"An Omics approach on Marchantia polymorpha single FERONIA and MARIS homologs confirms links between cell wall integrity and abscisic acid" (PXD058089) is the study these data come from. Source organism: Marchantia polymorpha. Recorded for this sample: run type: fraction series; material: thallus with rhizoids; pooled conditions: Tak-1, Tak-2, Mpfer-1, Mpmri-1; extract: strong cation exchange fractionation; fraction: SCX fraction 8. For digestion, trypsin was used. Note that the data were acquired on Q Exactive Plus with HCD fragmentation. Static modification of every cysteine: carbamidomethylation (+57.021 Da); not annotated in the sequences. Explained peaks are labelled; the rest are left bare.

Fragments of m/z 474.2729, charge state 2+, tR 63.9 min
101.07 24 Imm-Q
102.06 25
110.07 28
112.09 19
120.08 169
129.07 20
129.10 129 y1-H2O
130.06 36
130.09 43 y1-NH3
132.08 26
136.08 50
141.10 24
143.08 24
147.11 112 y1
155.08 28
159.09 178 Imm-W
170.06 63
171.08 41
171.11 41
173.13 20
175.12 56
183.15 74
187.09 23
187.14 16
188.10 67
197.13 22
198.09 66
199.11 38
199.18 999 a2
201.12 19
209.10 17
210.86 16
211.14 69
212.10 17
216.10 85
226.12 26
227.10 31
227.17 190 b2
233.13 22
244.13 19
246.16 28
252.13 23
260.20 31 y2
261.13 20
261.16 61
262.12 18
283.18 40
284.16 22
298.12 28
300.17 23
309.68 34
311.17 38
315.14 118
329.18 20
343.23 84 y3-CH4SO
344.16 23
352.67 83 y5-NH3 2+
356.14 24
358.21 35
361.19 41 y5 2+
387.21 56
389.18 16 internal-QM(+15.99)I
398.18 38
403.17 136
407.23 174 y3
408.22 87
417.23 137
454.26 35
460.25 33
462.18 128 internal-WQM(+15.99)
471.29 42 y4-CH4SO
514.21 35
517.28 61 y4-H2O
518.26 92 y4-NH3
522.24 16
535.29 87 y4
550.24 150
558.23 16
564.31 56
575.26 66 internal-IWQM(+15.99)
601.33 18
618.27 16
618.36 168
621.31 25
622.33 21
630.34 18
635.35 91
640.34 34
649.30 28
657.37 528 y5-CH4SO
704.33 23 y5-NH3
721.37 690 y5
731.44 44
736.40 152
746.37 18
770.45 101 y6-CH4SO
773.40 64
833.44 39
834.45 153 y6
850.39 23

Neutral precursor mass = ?
It comes to 946.531 Da, via (m/z − 1.00728) × 2.

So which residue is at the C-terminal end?
K, lysine.

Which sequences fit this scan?
1. IIWQM(+15.99)IK - 99%
Another precursor seems to contribute: NTLPIFNK, 2+, precursor 473.77. Ions: b2 216.10, y2 261.16, b3 329.18, y3 408.22, y5 618.36, y6 731.44